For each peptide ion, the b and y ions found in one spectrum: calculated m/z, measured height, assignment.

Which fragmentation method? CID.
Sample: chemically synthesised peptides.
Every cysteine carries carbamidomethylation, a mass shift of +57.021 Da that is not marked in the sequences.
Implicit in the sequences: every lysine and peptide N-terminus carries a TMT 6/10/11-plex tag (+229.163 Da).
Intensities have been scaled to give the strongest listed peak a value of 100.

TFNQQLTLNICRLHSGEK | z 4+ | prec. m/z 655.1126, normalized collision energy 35
325.190,2[y4^2+]  331.218,8[b1]  352.543,6[y7^3+]  376.276,21[y1]  393.719,5[y5^2+]
405.887,1[y8^3+]  443.582,2[y9^3+]  450.261,4[y6^2+]  478.286,20[b2]  481.596,15[y10^3+]
505.318,9[y2]  519.291,6[y11^3+]  528.312,7[y7^2+]  552.973,19[y12^3+]  562.340,17[y3]
590.668,14[y13^3+]  592.329,19[b3]  608.327,33[y8^2+]  633.354,43[y14^3+]  649.372,11[y4]
664.869,12[y9^2+]  686.037,17[b15^3+]  705.044,4[b16^3+]  714.055,6[y16^3+]  720.388,18[b4]
721.890,55[y10^2+]  748.058,10[b17^3+]  763.077,4[y17^3+]  778.432,52[y11^2+]  786.431,5[y5]
828.956,100[y12^2+]  848.446,24[b5]  859.964,7[b12^2+]  885.498,34[y13^2+]  899.515,3[y6]
916.506,27[b13^2+]  949.528,6[y14^2+]  961.530,9[b6]  985.036,2[b14^2+]  1062.578,4[b7]
1175.662,1[b8]

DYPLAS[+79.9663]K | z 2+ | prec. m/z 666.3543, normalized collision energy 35
345.197,94[b1]  364.201,1[y4^2+]  376.276,100[y1]  494.259,3[y6^2+]  508.260,93[b2]
543.274,16[y2]  605.313,10[b3]  614.311,10[y3]  718.397,21[b4]  727.395,27[y4]
789.434,32[b5]  824.448,44[y5]  956.433,4[b6]  987.511,31[y6]

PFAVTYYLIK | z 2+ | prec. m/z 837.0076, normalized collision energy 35
376.276,73[y1]  474.291,32[b2]  489.360,28[y2]  545.328,73[b3]  564.847,2[y7^2+]
600.365,1[y8^2+]  602.444,37[y3]  644.397,66[b4]  673.900,6[y9^2+]  745.445,37[b5]
765.507,65[y4]  908.508,30[b6]  928.570,49[y5]  1029.618,100[y6]  1071.571,40[b7]
1128.687,46[y7]  1184.655,47[b8]  1199.724,28[y8]  1297.739,40[b9]  1346.792,13[y9]

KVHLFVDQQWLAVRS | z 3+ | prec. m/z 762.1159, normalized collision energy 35
262.151,2[y2]  294.218,4[b1^2+]  343.752,8[b2^2+]  361.219,2[y3]  412.281,35[b3^2+]
430.243,1[y7^2+]  432.257,8[y4]  468.823,38[b4^2+]  494.272,2[y8^2+]  542.358,43[b5^2+]
545.341,10[y5]  587.428,13[b1]  591.892,28[b6^2+]  601.320,4[y10^2+]  649.405,100[b7^2+]
674.854,6[y11^2+]  686.497,7[b2]  713.435,14[b8^2+]  731.420,31[y6]  777.464,28[b9^2+]
799.926,1[y13^2+]  823.555,6[b3]  849.460,3[y14^2+]  859.478,8[y7]  870.503,12[b10^2+]
927.046,15[b11^2+]  936.639,3[b4]  962.564,16[b12^2+]  987.537,40[y8]  1012.098,7[b13^2+]
1083.708,1[b5]  1102.564,18[y9]  1182.776,3[b6]  1201.632,13[y10]  1297.803,2[b7]
1348.701,15[y11]  1461.785,5[y12]  1598.844,2[y13]

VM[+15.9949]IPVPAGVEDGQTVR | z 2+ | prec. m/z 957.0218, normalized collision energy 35
329.239,10[b1]  476.274,17[b2]  560.315,55[y5]  589.358,17[b3]  675.342,7[y6]
785.479,21[b5]  903.453,10[y8]  1109.659,3[b9]  1128.564,41[y11]  1238.702,7[b10]
1324.686,100[y13]  1353.729,38[b11]  1437.770,10[y14]  1584.805,7[y15]

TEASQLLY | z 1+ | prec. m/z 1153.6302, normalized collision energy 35
460.260,7[b2]  531.298,6[b3]  618.330,7[b4]  746.388,37[b5]  859.472,73[b6]
972.556,100[b7]

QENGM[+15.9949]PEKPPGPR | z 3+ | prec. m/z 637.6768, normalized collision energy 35
272.172,4[y2]  329.193,5[y3]  358.229,12[b1]  426.246,5[y4]  440.782,100[y6^2+]
487.271,24[b2]  505.303,4[y7^2+]  523.299,55[y5]  553.830,74[y8^2+]  601.314,11[b3]
627.347,7[y9^2+]  655.858,3[y10^2+]  658.336,20[b4]  694.866,76[b8^2+]  712.880,28[y11^2+]
743.392,6[b9^2+]  777.401,13[y12^2+]  805.371,19[b5]  820.429,10[b11^2+]  868.956,21[b12^2+]
880.557,4[y6]  1009.599,2[y7]  1031.467,14[b7]  1106.652,13[y8]

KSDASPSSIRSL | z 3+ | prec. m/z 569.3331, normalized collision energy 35
219.134,1[y2]  294.218,4[b1^2+]  337.734,3[b2^2+]  380.222,3[y7^2+]  395.247,100[b3^2+]
430.766,11[b4^2+]  459.256,1[y9^2+]  474.282,26[b5^2+]  488.319,3[y4]  516.770,8[y10^2+]
575.351,1[y5]  587.428,1[b1]  609.840,21[b8^2+]  662.383,4[y6]  666.382,9[b9^2+]
759.436,17[y7]  789.487,3[b3]  846.468,7[y8]  917.505,37[y9]  947.556,3[b5]
1032.532,1[y10]  1119.564,3[y11]

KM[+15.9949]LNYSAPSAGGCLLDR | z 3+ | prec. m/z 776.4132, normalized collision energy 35
481.299,6[b4^2+]  516.314,11[y4]  523.258,17[y10^2+]  562.831,11[b5^2+]  606.347,33[b6^2+]
641.865,33[b7^2+]  733.366,17[y6]  734.464,6[b2]  740.846,6[y14^2+]  790.388,17[y7]
861.425,11[y8]  906.463,6[b13^2+]  948.457,11[y9]  1045.510,100[y10]  1077.060,33[b16^2+]
1116.547,11[y11]  1203.579,11[y12]  1282.723,6[b7]